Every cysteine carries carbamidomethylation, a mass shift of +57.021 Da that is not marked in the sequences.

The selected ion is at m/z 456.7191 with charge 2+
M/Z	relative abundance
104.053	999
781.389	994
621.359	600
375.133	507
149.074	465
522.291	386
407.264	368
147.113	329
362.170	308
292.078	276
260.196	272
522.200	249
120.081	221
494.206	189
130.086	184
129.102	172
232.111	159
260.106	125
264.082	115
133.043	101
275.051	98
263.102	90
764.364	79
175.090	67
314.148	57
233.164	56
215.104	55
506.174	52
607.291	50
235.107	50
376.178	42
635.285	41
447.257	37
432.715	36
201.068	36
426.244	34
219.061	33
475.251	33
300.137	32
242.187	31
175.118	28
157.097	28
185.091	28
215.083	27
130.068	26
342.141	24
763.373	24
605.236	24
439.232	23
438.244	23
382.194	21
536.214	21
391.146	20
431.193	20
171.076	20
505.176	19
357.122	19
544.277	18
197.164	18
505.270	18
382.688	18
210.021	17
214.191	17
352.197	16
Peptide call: MCVDFLK, secure
Modified residues: only the fixed ones
Elemental formula: C40H65N9O11S2
Calculated monoisotopic mass: 911.4245 Da
Measured neutral mass: 911.424 Da
Order not fixed by the main ion series: none
Identified fragments: 147.113 y1, 260.196 y2, 407.264 y3, 522.291 y4, 621.359 y5, 781.389 y6, 292.078 b2, 391.146 b3, 506.174 b4, 129.102 y1-H2O, 130.086 y1-NH3, 242.187 y2-H2O, 505.270 y4-NH3, 763.373 y6-H2O, 764.364 y6-NH3, 382.194 y6-H2O++, 382.688 y6-NH3++, 264.082 a2, 215.104 int. VD, 232.111 int. CV-CO, 235.107 int. DF-CO, 260.106 int. CV, 263.102 int. DF, 362.170 int. VDF, 375.133 int. CVD, 475.251 int. VDFL, 522.200 int. CVDF, 104.053 immonium M, 120.081 immonium F, 133.043 immonium C(cam)

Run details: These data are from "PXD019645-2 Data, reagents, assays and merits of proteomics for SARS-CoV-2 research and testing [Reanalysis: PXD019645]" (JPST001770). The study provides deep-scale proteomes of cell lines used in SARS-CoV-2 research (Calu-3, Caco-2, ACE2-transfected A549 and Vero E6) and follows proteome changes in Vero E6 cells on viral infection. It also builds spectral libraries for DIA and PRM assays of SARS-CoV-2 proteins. Proteins were cut into peptides with trypsin. Instrument | Orbitrap Fusion Lumos.